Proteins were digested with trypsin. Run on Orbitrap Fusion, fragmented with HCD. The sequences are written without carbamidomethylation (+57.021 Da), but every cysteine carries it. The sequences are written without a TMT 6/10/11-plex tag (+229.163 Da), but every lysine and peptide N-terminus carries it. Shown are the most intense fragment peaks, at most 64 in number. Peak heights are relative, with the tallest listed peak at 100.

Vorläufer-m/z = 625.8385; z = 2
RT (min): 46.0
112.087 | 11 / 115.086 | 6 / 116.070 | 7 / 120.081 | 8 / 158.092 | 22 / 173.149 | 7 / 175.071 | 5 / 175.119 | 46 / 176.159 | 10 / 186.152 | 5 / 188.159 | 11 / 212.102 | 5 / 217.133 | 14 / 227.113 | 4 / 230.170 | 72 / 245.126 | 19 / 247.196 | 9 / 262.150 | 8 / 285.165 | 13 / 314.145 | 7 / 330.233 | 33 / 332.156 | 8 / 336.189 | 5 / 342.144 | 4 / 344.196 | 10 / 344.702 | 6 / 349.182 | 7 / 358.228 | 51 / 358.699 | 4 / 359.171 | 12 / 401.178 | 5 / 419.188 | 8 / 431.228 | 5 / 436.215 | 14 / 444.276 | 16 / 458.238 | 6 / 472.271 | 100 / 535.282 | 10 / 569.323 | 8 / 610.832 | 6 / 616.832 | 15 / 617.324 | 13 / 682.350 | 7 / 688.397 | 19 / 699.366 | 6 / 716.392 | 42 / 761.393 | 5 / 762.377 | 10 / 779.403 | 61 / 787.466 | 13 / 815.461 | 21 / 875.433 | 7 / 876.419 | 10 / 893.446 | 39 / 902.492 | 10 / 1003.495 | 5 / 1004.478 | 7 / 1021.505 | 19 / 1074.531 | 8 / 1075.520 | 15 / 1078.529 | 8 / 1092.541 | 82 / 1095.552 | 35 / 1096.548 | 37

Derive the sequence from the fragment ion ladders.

Neutral mass 1249.662 Da (precursor m/z 625.8385, 2+).

y series read C-terminus first; origin at water plus a proton (19.018):
y1 175.119: +156.101 = R
y2 262.150: +87.031 = S
y3 349.182: +87.032 = S
y4 436.215: +87.033 = S
y5 535.282: +99.067 = V
y6 682.350: +147.068 = F
y7 779.403: +97.053 = P
y8 893.446: +114.043 = N
From the last y ion to the intact peptide (MH+): 357.22 = Q with the terminal +229.16

b series | from N-terminus | start H+ (1.007):
b1 358.228: +357.221 = Q with the terminal +229.16
b2 472.271: +114.043 = N
b3 569.323: +97.052 = P
b4 716.392: +147.069 = F
b5 815.461: +99.069 = V
b6 902.492: +87.031 = S
Subtract the last b ion from the whole peptide (MH+, less water): 330.17 = an unread stretch

The peptide matched here is QNPFVSSSR; its mass is calculated as 1249.662 Da.

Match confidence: 99%
Assigned peaks: 175.12 -> y1, 262.15 -> y2, 349.18 -> y3, 436.22 -> y4, 535.28 -> y5, 682.35 -> y6, 779.40 -> y7, 893.45 -> y8, 358.23 -> b1, 472.27 -> b2, 569.32 -> b3, 716.39 -> b4, 815.46 -> b5, 902.49 -> b6, 158.09 -> y1-NH3, 245.13 -> y2-NH3, 332.16 -> y3-NH3, 419.19 -> y4-NH3, 761.39 -> y7-H2O, 762.38 -> y7-NH3, 875.43 -> y8-H2O, 876.42 -> y8-NH3, 699.37 -> b4-NH3, 330.23 -> a1, 444.28 -> a2, 688.40 -> a4, 787.47 -> a5, 616.83 -> p-H2O++, 617.32 -> p-NH3++, 175.07 -> int. SS, 212.10 -> int. NP, 344.20 -> int. PFV, 359.17 -> int. NPF, 431.23 -> int. PFVS, 458.24 -> int. NPFV, 112.09 -> immonium R-NH3, 120.08 -> immonium F, 230.17 -> tag ion